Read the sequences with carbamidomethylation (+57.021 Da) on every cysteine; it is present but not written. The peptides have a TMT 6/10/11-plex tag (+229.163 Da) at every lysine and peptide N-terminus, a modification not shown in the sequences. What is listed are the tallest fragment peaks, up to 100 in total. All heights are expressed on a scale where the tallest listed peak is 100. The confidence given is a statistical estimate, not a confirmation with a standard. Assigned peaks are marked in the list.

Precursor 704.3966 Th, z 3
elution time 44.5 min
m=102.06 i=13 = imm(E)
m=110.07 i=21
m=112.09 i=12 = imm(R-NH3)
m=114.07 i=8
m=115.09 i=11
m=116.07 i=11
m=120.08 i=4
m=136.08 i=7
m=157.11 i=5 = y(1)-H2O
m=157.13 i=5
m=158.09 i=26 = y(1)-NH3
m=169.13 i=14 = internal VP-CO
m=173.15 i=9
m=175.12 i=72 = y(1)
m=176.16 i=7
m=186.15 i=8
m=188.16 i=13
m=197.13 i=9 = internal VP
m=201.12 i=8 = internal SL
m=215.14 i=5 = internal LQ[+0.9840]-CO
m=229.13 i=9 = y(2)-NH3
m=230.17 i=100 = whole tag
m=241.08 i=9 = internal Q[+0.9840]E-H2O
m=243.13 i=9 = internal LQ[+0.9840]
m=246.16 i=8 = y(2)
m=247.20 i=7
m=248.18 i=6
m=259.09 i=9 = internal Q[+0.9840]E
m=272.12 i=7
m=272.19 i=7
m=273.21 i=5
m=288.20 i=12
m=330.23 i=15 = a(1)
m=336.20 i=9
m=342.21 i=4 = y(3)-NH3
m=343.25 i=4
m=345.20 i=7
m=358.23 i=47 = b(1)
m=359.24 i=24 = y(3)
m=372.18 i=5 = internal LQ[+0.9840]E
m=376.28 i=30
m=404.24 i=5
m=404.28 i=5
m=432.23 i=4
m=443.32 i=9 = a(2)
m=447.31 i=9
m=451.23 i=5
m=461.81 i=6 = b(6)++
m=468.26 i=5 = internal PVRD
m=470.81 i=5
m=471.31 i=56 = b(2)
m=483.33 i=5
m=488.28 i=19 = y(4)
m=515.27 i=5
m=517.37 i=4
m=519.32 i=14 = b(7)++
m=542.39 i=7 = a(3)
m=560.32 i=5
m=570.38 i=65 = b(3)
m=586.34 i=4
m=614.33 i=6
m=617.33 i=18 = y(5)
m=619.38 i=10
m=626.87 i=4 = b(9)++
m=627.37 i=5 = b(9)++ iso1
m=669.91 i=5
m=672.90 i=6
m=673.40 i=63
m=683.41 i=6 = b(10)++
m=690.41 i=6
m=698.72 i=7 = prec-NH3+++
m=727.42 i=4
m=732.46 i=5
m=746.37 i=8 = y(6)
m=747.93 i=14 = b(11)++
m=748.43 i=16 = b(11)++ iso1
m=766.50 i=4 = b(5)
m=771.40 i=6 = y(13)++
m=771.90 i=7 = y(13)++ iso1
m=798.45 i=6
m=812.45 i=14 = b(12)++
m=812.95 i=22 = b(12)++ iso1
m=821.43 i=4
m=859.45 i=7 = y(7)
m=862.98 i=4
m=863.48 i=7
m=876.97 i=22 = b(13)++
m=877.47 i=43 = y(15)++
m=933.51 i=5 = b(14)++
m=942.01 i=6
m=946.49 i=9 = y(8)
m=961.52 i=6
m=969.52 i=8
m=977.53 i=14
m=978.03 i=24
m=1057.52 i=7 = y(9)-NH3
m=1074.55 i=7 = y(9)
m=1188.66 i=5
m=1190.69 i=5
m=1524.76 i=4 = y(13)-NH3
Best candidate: QLVPVRDQSLQ[+0.9840]EELAR (high, 99%)
Elemental formula: C88[13C]4H156N25[15N]O30
Cleavages seen: 14 of 15
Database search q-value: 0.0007
Taxon: Mus musculus
Neutral mass: 2110.168 Da

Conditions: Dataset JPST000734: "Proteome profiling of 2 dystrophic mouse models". Species: Mus musculus. Recorded for this sample: strain: C57BL/6 background; material: tibialis anterior muscle; health: mixed: healthy and Duchenne muscular dystrophy models; time: 16 weeks of age; multiplexed genotypes: wild type, mdx, mdx52 (3 mice each); fraction: IEF fraction 45. Digestion: trypsin. Fragmentation by HCD; spectra measured on Q Exactive.